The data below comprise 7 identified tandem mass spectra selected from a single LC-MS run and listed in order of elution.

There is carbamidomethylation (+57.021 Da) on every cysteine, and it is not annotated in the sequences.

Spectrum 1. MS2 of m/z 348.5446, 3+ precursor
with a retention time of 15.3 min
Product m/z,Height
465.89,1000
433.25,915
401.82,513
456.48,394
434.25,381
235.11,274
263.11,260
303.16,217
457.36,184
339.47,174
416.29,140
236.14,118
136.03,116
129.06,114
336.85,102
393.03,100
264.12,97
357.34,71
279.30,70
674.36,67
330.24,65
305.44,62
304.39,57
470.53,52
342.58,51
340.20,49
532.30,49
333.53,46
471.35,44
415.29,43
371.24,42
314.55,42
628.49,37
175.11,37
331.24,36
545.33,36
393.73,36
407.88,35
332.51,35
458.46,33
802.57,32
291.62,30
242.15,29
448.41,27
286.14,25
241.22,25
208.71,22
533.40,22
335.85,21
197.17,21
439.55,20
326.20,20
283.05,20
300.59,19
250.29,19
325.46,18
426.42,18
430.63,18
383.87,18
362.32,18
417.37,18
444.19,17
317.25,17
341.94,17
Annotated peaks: y1+ (175.11), y2+ (303.16), y3+ (416.29), y4+ (545.33), y5+ (674.36), y6+ (802.57), y6++ (401.82), y7++ (465.89), b2+ (242.15), b5+ (628.49), b6++ (371.24), y2-NH3+ (286.14), y6-H2O++ or y6-NH3++ (393.03), y3+ isotope (417.37)
Proposed peptide: LKKEEIQR - firm, 99%

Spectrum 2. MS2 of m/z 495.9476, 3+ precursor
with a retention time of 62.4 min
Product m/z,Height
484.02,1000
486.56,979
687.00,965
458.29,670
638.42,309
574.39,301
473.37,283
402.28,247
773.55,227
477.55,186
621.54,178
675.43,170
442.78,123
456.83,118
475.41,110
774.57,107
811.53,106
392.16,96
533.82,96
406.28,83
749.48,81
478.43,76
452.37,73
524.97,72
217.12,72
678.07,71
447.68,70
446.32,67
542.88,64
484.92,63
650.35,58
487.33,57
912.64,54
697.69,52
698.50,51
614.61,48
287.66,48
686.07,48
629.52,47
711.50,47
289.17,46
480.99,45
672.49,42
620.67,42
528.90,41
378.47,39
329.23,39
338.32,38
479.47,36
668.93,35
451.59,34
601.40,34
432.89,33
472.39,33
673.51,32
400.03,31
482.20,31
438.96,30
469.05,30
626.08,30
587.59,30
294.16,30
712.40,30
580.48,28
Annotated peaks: y2+ (289.17), y3+ (402.28), y4+ (473.37), y5+ (574.39), y6+ (675.43), y6++ (338.32), y11++ (638.42), y12++ (687.00), y12+++ (458.29), b7+ (811.53), b7++ (406.28), b8+ (912.64), b8++ (456.83), b10++ (542.88), b10-H2O++ (533.82)
Proposed peptide: IPTKEEITTAINR - firm, 99%

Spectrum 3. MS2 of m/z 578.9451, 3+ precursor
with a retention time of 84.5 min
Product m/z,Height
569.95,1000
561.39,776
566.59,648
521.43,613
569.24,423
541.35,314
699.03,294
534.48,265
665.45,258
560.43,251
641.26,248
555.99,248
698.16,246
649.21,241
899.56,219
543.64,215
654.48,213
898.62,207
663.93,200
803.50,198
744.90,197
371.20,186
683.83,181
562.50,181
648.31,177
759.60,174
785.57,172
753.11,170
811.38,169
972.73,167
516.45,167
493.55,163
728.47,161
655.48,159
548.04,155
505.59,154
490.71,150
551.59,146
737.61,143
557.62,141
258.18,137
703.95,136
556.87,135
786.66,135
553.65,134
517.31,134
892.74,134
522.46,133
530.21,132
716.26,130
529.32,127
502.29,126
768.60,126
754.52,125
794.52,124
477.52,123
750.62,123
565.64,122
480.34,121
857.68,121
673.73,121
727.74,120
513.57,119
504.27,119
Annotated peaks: y4+ (480.34), y6+ (665.45), y7+ (794.52), y8++ (490.71), y9++ (548.04), y14++ (768.60), b6+ (569.95), b7+ (641.26), b13++ (663.93), b14++ (737.61)
Proposed peptide: AQGEIAANWEGQAFSR - good, 90%

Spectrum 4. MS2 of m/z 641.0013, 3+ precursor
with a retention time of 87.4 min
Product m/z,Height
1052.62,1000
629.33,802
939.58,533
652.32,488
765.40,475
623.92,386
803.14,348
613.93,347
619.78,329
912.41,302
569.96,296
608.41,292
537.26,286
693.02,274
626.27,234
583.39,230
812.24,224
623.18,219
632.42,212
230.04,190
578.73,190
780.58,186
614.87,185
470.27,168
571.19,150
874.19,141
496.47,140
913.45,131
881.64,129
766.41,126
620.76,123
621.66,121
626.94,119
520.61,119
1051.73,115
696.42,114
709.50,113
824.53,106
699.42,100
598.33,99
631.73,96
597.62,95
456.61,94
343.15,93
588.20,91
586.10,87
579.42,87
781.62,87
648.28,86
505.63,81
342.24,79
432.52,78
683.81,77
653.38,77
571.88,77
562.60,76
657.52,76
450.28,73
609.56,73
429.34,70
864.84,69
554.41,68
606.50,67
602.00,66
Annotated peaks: y3+ (450.28), y4+ (537.26), y5+ (652.32), y6+ (765.40), y7+ (912.41), y8++ (520.61), y11++ (657.52), y14++ (812.24), b6+ (608.41), b7+ (709.50), b8+ (780.58), b9+ (881.64), b10++ (505.63), b13++ (693.02), b16++ (874.19), b9-H2O++ (432.52), b10-H2O++ (496.47), b11-H2O++ (569.96), b13-H2O++ (683.81), b6+ isotope (609.56), y5+ isotope (653.38), y6+ isotope (766.41), b8+ isotope (781.62), y7+ isotope (913.45)
Proposed peptide: LGKPVITATQM(+15.99)LDSM(+15.99)QR - firm, 99%

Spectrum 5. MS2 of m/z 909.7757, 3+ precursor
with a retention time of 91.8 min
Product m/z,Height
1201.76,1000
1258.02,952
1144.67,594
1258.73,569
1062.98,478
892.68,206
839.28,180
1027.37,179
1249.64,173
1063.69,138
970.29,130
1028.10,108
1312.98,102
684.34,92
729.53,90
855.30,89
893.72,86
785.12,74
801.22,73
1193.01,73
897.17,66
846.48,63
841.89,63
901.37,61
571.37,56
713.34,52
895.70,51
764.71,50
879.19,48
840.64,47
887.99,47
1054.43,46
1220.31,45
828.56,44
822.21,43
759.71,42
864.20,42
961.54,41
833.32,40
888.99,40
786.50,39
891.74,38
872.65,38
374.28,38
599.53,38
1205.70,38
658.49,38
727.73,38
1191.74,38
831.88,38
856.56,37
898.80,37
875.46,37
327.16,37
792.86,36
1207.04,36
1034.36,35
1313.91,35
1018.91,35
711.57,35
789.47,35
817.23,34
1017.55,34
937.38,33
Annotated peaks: y7+ (855.30), y13++ (785.12), y16++ (970.29), y17++ (1027.37), y18++ (1062.98), y21++ (1258.02), b3+ (327.16), b7+ (789.47), b8-NH3+ (901.37)
Proposed peptide: NVLNYANEQLDEQNKVTSIDEYK - good, 90%

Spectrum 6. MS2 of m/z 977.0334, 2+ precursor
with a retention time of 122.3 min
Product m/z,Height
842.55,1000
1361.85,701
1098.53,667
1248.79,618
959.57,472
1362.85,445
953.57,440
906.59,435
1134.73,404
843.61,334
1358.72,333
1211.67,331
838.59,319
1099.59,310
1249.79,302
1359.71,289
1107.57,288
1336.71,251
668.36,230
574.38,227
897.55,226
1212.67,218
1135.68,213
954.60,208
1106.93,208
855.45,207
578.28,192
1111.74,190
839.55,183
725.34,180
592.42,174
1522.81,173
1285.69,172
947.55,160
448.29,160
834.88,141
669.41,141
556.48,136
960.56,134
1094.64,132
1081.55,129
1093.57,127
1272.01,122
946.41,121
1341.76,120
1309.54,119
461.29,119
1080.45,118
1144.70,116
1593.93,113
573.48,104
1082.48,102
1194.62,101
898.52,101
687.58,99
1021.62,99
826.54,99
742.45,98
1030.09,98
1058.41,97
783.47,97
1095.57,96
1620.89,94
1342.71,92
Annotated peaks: y5+ (573.48), y8+ (842.55), y10+ (1134.73), y11+ (1248.79), y12+ (1361.85), b5+ (592.42), b9+ (1111.74), y5-NH3+ (556.48), b4-H2O+ (461.29), b5-H2O+ (574.38), b6-H2O+ (687.58), b9-H2O+ (1093.57), b9-NH3+ (1094.64), y8+ isotope (843.61), b9-NH3+ isotope (1095.57), y10+ isotope (1135.68), y11+ isotope (1249.79), y12+ isotope (1362.85)
Proposed peptide: YITTILNYEPGDIVTIK - good, 90%

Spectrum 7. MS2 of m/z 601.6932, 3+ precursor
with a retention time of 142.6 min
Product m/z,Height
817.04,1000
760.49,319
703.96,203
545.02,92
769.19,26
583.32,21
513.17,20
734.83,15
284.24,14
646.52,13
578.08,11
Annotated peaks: y13++ (703.96), y14++ (760.49), y15++ (817.04), y15+++ (545.02), b3+ (284.24), b6+ (583.32)
Proposed peptide: AVLIDAIEAALITAYKK - good, 90%

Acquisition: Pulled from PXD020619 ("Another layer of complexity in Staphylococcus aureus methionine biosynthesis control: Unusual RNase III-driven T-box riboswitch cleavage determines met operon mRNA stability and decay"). The analysed material came from Staphylococcus aureus subsp. aureus str. Newman. Peptides were produced with trypsin as the protease. For these spectra the fragmentation method was CID. Expect fragment mass errors of up to 0.5 m/z.